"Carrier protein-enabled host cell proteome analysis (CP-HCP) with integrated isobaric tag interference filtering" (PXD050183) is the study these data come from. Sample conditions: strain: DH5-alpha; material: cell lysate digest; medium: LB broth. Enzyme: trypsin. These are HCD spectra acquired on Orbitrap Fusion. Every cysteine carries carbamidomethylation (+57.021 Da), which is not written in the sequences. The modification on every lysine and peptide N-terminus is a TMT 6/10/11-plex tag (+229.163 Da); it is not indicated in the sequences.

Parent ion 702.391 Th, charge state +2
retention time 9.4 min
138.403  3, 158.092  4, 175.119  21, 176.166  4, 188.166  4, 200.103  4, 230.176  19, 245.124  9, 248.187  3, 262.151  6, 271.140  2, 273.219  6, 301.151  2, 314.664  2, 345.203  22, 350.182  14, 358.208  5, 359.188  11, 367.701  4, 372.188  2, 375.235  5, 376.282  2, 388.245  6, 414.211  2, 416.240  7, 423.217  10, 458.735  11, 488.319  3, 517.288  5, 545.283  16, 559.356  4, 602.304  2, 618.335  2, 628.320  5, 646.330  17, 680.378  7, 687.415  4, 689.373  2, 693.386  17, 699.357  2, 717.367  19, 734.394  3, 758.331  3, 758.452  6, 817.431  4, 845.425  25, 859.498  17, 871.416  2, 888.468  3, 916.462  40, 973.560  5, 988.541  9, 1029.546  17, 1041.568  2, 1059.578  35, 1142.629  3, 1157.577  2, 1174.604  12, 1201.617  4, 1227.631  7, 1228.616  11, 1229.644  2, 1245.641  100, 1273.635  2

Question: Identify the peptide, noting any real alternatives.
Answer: {"DAETAQAIISR": "almost certain"}

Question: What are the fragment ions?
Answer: [(158.092, "y1-NH3"), (175.119, "y1"), (200.103, "AQ internal"), (245.124, "y2-NH3"), (262.151, "y2"), (271.140, "AQA internal"), (301.151, "TAQ internal"), (345.203, "b1"), (358.208, "y3-NH3"), (372.188, "TAQA internal"), (375.235, "y3"), (388.245, "a2"), (416.240, "b2"), (488.319, "y4"), (517.288, "a3"), (545.283, "b3"), (559.356, "y5"), (628.320, "b4-H2O"), (646.330, "b4"), (687.415, "y6"), (693.386, "p-H2O++"), (699.357, "b5-H2O"), (717.367, "b5"), (758.452, "y7"), (817.431, "a6"), (845.425, "b6"), (859.498, "y8"), (888.468, "a7"), (916.462, "b7"), (988.541, "y9"), (1029.546, "b8"), (1041.568, "y10-H2O"), (1059.578, "y10"), (1142.629, "b9"), (1229.644, "b10")]